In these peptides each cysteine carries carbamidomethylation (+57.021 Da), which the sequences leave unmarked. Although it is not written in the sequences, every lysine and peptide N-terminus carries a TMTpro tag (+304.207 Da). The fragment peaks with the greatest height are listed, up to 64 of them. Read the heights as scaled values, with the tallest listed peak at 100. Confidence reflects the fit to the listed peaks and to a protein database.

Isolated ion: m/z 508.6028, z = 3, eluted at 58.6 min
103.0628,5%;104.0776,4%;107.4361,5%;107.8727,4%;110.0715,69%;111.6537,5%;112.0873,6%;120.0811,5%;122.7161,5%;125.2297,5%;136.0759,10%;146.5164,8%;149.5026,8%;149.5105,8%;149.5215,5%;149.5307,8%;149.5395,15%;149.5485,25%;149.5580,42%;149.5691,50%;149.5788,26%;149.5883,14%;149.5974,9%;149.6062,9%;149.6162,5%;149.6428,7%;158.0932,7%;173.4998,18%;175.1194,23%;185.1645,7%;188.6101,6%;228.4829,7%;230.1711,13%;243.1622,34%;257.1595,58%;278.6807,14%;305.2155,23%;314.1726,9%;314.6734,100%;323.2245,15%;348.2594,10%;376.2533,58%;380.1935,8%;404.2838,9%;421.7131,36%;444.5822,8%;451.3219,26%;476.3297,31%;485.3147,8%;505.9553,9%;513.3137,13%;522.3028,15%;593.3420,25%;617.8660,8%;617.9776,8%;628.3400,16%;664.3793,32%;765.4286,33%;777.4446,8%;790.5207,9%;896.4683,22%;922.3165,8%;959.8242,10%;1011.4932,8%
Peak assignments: 314.6734 = b3 2+, 110.0715 = H immonium, 257.1595 = b2 2+, 376.2533 = b1, 421.7131 = b5-H2O 2+, 765.4286 = y7, 664.3793 = y6, 593.3420 = y5, 305.2155 = whole tag, 175.1194 = y1, 896.4683 = y8, 628.3400 = b3, 522.3028 = y4, 513.3137 = b2, 136.0759 = Y immonium, 348.2594 = a1, 1011.4932 = y9, 380.1935 = b4 2+, 485.3147 = a2, 158.0932 = y1-NH3, 112.0873 = R-NH3 immonium
Ranked matches:
  AHDMTAAAYLR	99%
Modifications: only the fixed ones | Molecular formula: C60[13C]7H107N17[15N]2O19S | Theoretical neutral mass: 1522.7887 Da | Precursor error: -1.4 ppm | Share of listed intensity explained: 52% | Bonds covered: 8 of 10 | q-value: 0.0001 | Protein match: Intermembrane lipid transfer protein VPS13C (Vps13c, Q8BX70) | Position in protein: 1463-1473 | Neutral mass: 1522.787 Da

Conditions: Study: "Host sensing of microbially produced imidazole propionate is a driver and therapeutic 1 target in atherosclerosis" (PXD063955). The sample material stems from Mus musculus. The proteins had been digested by trypsin. The mass spectrometer used was Orbitrap Fusion, with HCD as the fragmentation method.